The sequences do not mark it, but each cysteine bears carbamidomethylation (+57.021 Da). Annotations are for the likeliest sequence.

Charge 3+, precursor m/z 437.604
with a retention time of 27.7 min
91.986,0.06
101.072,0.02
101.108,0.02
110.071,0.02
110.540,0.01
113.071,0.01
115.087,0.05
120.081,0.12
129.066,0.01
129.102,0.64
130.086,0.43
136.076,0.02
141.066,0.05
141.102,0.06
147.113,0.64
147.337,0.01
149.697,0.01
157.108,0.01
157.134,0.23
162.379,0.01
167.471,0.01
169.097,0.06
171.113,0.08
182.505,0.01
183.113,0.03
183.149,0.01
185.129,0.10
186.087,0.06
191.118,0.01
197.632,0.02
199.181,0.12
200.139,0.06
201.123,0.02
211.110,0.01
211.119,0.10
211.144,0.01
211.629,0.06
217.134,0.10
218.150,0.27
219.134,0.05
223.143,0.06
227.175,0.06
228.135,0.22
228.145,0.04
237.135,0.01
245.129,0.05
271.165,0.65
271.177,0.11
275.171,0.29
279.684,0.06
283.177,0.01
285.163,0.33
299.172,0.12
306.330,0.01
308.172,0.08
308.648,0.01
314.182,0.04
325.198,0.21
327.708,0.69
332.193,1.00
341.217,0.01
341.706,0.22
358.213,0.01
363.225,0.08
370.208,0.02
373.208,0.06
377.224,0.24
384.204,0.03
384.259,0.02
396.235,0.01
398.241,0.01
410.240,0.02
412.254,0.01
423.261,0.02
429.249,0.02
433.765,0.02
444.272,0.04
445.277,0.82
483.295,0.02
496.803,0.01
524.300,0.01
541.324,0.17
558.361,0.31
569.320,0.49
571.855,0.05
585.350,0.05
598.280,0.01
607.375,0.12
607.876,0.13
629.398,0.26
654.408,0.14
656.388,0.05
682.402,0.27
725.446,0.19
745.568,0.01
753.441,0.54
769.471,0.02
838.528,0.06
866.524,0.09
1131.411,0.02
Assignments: 147.113 = y(1) +K, 218.150 = y(2) +A, 275.171 = y(3) +G, 332.193 = y(4) +G, 445.277 = y(5) +L, 223.143 = y(5)²⁺, 558.361 = y(6) +I, 279.684 = y(6)²⁺, 629.398 = y(7) +A, 571.855 = y(11)²⁺, 607.375 = y(12)²⁺ +A, 169.097 = b(2) +PA, 325.198 = b(3) +R, 211.629 = b(4)²⁺ +P, 569.320 = b(5) +F, 285.163 = b(5)²⁺, 682.402 = b(6) +L, 341.706 = b(6)²⁺, 753.441 = b(7) +A, 377.224 = b(7)²⁺, 866.524 = b(8) +I, 433.765 = b(8)²⁺, 129.102 = y(1)-H2O, 130.086 = y(1)-NH3, 200.139 = y(2)-H2O, 201.123 = y(2)-NH3, 314.182 = y(4)-H2O, 308.172 = b(3)-NH3, 141.102 = a(2), 541.324 = a(5), 654.408 = a(6), 725.446 = a(7), 838.528 = a(8), 101.072 = internal-GA-CO, 129.066 = internal-GA, 157.134 = internal-LA-CO, 171.113 = internal-LG, 185.129 = internal-LA, 186.087 = internal-GGA, 199.181 = internal-IL-CO, 217.134 = internal-PF-CO, 227.175 = internal-IL, 228.135 = internal-LGG, 228.145 = internal-AR, 245.129 = internal-PF, 299.172 = internal-LGGA, 341.217 = internal-ILGG, 358.213 = internal-PFL, 429.249 = internal-PFLA, 101.108 = immonium K, 120.081 = immonium F, 607.876 = y(12)²⁺ 13C
Call: PARPFLAILGGAK 99%
Calculated mass: 1309.7870 Da
Matched intensity: 79%
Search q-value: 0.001

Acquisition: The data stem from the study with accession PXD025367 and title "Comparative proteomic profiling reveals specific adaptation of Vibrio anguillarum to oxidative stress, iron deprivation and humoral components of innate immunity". The digesting enzyme was trypsin. Instrument: Q Exactive (fragmentation by HCD).